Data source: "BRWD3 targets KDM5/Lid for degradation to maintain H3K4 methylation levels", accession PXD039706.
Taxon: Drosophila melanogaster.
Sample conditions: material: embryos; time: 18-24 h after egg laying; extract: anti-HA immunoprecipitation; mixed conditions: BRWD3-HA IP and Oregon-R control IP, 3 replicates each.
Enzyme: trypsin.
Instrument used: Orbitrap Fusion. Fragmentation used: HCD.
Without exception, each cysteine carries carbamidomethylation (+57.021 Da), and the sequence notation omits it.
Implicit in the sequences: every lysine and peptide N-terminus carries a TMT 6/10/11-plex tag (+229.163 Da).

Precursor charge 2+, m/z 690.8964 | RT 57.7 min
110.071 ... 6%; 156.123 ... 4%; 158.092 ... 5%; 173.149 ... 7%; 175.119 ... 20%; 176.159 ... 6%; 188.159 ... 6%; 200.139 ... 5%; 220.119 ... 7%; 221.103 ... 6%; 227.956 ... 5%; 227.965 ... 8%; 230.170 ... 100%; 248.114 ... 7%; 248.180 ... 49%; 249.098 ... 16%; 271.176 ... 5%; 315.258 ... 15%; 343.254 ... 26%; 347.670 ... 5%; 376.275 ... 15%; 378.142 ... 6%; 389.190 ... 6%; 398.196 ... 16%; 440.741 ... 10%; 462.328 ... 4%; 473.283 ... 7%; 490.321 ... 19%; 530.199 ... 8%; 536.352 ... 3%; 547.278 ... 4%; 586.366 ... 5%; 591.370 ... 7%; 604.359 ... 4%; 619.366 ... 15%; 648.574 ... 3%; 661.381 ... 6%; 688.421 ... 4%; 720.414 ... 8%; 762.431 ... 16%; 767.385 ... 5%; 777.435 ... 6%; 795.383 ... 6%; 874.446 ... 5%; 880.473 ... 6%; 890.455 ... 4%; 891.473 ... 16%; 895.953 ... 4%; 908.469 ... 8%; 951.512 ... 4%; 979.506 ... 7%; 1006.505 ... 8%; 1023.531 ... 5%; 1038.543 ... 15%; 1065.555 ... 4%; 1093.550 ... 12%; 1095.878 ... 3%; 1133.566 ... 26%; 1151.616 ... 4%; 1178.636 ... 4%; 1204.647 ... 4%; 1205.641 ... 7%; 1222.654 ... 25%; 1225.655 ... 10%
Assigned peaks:
  376.275 y(1) +K
  604.359 y(3) +NN
  661.381 y(4) +G
  762.431 y(5) +T
  1038.543 y(7) +FE
  343.254 b(1) +L
  490.321 b(2) +F
  619.366 b(3) +E
  720.414 b(4) +T
  777.435 b(5) +G
  891.473 b(6) +N
  874.446 b(6)-NH3
  315.258 a(1)
  462.328 a(2)
  591.370 a(3)
  230.170 whole tag
Putative peptide: LFETGNNK
How sure: 0.99
Other contenders: nothing close
Modifications: only the fixed ones | Calculated mass: 1379.7815 Da | Mass error: -2.3 ppm | Share of listed intensity explained: 41% | Bond coverage: 7 of 7 | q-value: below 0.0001 | Protein: Anillin (scra, Q9V4P1) | Taxon: Drosophila melanogaster | Neutral mass: 1379.778 Da | Order not fixed by the main ion series: none